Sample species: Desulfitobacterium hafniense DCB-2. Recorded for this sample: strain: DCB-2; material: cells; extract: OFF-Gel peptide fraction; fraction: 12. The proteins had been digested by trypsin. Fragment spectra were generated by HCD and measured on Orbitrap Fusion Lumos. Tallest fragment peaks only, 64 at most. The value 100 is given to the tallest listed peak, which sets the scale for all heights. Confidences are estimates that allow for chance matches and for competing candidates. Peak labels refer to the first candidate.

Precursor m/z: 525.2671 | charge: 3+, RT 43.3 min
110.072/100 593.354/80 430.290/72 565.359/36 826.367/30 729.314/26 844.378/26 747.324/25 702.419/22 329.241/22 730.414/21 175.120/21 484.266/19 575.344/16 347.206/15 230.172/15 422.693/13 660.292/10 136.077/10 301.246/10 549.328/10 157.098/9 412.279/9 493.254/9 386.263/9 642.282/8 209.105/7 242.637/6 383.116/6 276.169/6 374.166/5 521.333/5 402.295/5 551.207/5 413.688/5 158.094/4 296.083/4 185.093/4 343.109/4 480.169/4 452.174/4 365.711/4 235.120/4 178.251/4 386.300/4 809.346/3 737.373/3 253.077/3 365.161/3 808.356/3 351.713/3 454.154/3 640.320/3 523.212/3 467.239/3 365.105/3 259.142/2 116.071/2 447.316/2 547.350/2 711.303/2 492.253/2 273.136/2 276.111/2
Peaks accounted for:
m/z 175.120: y(1) +R
m/z 276.169: y(2) +T
m/z 347.206: y(3) +A
m/z 660.292: y(5) +C[Carbamidomethyl]H[Oxidation]
m/z 747.324: y(6) +S
m/z 374.166: y(6)++
m/z 844.378: y(7) +P
m/z 422.693: y(7)++
m/z 329.241: b(1) +[TMT6plex]-V
m/z 430.290: b(2) +T
m/z 593.354: b(3) +Y
m/z 730.414: b(4) +H
m/z 365.711: b(4)++
m/z 158.094: y(1)-NH3
m/z 259.142: y(2)-NH3
m/z 642.282: y(5)-H2O
m/z 729.314: y(6)-H2O
m/z 365.161: y(6)-H2O++
m/z 826.367: y(7)-H2O
m/z 413.688: y(7)-H2O++
m/z 412.279: b(2)-H2O
m/z 575.344: b(3)-H2O
m/z 301.246: a(1)
m/z 402.295: a(2)
m/z 565.359: a(3)
m/z 702.419: a(4)
m/z 157.098: int. PS-CO
m/z 185.093: int. PS
m/z 235.120: int. HP
m/z 110.072: imm H
m/z 136.077: imm Y
m/z 230.172: intact tag
Possible peptides:
1. [TMT6plex]-VTYHPSC[Carbamidomethyl]H[Oxidation]ATR (confidence 50%)
Precursor neutral mass: 1572.779 Da